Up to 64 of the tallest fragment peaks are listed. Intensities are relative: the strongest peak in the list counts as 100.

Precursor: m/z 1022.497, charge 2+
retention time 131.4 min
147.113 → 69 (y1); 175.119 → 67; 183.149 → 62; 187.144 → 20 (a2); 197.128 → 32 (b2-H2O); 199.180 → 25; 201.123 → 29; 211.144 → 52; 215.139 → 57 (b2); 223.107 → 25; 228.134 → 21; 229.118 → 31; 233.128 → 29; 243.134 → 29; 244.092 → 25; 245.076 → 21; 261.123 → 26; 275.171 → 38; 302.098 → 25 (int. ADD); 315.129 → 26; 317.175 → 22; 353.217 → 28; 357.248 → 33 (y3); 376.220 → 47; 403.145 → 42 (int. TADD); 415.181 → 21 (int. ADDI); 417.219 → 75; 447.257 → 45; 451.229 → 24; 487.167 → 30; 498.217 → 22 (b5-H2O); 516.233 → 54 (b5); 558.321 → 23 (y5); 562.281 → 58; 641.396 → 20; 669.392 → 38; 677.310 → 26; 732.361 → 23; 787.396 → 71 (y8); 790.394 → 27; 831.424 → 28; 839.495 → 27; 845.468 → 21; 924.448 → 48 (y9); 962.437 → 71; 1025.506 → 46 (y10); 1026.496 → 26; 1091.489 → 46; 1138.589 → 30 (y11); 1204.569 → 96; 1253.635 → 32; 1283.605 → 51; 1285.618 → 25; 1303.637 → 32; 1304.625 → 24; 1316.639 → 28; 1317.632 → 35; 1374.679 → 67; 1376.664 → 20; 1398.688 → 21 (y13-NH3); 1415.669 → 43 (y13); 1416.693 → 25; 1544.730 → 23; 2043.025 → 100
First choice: ITADDIYNLTHGGDSNPLK
Confidence: highly likely
Modified residues: none; Molecular formula: C88H138N24O32; Calculated monoisotopic mass: 2042.9909 Da; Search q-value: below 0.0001; Protein's organism: Schistosoma mansoni; Observed mass: 2042.979 Da

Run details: Sample organism: Schistosoma mansoni. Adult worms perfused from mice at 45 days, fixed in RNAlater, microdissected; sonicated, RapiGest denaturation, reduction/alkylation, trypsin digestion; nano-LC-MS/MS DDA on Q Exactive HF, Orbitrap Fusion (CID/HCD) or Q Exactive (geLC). Conditions of this sample: material: male posterior third (back end); time: adult, 45 days after mouse infection; sex: male. Peptides were generated by digestion with trypsin.